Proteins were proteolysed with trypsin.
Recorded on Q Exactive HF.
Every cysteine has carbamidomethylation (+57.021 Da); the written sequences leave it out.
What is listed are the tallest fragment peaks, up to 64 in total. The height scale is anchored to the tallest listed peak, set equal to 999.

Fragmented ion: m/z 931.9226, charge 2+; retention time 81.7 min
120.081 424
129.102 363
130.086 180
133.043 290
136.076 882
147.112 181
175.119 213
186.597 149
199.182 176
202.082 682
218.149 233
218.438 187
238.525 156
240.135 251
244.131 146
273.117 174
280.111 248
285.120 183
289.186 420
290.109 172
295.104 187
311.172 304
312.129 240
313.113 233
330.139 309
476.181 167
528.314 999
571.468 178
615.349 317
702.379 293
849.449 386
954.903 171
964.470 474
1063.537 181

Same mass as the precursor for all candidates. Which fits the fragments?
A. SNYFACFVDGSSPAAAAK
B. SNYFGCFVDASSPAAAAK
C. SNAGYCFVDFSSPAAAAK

C = SNAGYCFVDFSSPAAAAK. Matched b and y ions stand at 7 for A, 7 for B and 12 for C.

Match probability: 0.99
Peaks accounted for:
m/z 147.11: y1+
m/z 218.15: y2+
m/z 289.19: y3+
m/z 528.31: y6+
m/z 615.35: y7+
m/z 702.38: y8+
m/z 849.45: y9+
m/z 964.47: y10+
m/z 1063.54: y11+
m/z 202.08: b2+
m/z 273.12: b3+
m/z 330.14: b4+
m/z 129.10: y1-H2O+
m/z 130.09: y1-NH3+
m/z 312.13: b4-H2O+
m/z 313.11: b4-NH3+
m/z 476.18: b5-NH3+
m/z 240.14: internal PAA
m/z 311.17: internal PAAA
m/z 120.08: imm. F
m/z 133.04: imm. C(cam)
m/z 136.08: imm. Y